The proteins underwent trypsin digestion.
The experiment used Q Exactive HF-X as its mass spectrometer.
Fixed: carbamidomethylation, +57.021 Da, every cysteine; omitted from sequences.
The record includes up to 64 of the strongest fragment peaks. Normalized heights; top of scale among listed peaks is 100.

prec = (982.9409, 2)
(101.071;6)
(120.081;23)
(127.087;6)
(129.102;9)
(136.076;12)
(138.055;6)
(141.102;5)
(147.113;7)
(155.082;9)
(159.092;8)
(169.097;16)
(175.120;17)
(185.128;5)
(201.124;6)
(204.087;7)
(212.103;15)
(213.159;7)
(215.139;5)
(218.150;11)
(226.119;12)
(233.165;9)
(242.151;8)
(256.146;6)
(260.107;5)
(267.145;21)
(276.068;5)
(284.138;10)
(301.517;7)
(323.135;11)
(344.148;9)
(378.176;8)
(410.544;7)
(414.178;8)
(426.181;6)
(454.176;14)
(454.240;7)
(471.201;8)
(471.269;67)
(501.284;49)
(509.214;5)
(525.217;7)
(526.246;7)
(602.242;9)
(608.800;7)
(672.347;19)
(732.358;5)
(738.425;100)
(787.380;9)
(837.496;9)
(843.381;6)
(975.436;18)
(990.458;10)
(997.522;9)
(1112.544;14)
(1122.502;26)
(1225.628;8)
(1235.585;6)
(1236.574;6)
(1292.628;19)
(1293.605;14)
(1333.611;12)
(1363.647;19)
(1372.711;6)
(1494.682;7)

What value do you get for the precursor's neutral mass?
1963.867 Da; that is (m/z − 1.00728) times 2.

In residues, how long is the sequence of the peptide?
19 residues in total.

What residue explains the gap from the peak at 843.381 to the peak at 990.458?
Taking the difference yields 147.077, in agreement with phenylalanine (F), residue mass 147.068.

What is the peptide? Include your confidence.
GPGMQMAGIFGMDGNPWAK [very strong, 99%]

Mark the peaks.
[(101.071, "imm. Q"), (120.081, "imm. F"), (127.087, "a2"), (129.102, "y1-H2O"), (147.113, "y1"), (155.082, "b2"), (159.092, "imm. W"), (201.124, "y2-NH3"), (212.103, "b3"), (218.150, "y2"), (242.151, "internal AGI"), (260.107, "internal MAG"), (414.178, "internal PGMQ"), (454.176, "b5-NH3"), (471.201, "b5"), (501.284, "y4"), (602.242, "b6"), (672.347, "y6"), (787.380, "y7"), (843.381, "b9"), (975.436, "y9"), (990.458, "b10"), (1122.502, "y10"), (1235.585, "y11"), (1292.628, "y12"), (1363.647, "y13"), (1494.682, "y14")]